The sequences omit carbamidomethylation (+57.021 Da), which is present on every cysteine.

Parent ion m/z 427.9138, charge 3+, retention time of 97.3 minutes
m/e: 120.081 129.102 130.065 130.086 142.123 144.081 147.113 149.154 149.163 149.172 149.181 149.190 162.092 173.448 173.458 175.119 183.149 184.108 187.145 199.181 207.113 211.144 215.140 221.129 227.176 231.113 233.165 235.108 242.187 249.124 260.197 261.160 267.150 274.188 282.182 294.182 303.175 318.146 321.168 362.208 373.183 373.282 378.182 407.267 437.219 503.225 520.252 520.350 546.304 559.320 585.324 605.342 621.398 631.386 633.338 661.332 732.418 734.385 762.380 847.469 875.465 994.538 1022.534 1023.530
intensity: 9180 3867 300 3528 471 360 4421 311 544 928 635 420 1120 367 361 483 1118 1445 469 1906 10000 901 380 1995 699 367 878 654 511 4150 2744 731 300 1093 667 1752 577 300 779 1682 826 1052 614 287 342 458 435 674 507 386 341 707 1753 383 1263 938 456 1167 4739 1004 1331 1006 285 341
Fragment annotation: imm. F at 120.08 | y1-H2O at 129.10 | y1-NH3 at 130.09 | y1 at 147.11 | a2 at 187.15 | b2 at 215.14 | y2 at 294.18 | b6-NH3(2+) at 373.18 | y3 at 407.27 | int. TDRF at 520.25 | y4 at 520.35 | int. RFEI at 546.30 | a5 at 605.34 | y5-H2O at 631.39 | b5 at 633.34 | a6 at 734.39 | b6 at 762.38 | a7 at 847.47 | b7 at 875.47
Top hit: ITDRFEILFK 0.40; alternatively ITDRFIELFK 0.35; alternatively something unlisted 0.25
The order of two neighbouring residues is in doubt.
Precursor neutral mass: 1280.720 Da

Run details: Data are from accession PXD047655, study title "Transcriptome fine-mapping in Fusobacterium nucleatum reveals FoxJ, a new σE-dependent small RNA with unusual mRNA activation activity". The sample comes from Fusobacterium nucleatum subsp. nucleatum ATCC 23726. For digestion, trypsin was used. Peptides were fragmented with HCD and the spectra were recorded on Orbitrap Fusion.